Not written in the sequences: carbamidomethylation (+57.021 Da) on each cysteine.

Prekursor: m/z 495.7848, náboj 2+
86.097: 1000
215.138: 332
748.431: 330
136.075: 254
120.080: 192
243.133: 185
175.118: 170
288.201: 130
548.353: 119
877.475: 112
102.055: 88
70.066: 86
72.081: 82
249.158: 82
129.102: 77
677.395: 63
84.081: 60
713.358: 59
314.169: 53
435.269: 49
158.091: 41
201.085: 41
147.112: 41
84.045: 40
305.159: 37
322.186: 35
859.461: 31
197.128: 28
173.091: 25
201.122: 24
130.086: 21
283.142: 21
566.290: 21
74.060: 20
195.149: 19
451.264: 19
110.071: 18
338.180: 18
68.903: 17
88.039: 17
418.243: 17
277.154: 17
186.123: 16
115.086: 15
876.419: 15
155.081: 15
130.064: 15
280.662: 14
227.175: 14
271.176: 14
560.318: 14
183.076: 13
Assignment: LEAELLFR
Confidence: 99%
Alternative assignments: n/a
PTMs: none
Molecular formula: C46H75N11O13
Error: +0.5 ppm
Intensity explained: 71%
Cleavages seen: 7 of 7
Organism: Phaeodactylum tricornutum
Order not fixed by the main ion series: none
Matched peaks:
immonium E-H2O	84.045
immonium L/I	86.097
immonium E	102.055
immonium F	120.080
y1-NH3	158.091
internal-EA-CO	173.091
y1	175.118
internal-EA-H2O	183.076
internal-EA	201.085
a2	215.138
internal-LL	227.175
b2	243.133
y2-NH3	305.159
b3	314.169
y2	322.186
y3-NH3	418.243
y3	435.269
y4	548.353
y5	677.395
y6	748.431
y7-H2O	859.461
y7	877.475

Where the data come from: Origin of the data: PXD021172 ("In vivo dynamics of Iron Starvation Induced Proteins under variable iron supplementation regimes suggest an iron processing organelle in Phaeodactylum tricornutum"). The sample comes from Phaeodactylum tricornutum. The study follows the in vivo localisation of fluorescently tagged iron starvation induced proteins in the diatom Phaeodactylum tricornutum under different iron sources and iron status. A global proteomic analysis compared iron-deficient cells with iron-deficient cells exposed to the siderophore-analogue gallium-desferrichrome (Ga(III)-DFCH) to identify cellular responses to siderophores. The sample: material: cells. The digest was prepared with trypsin. Note that the instrument was Q Exactive Plus.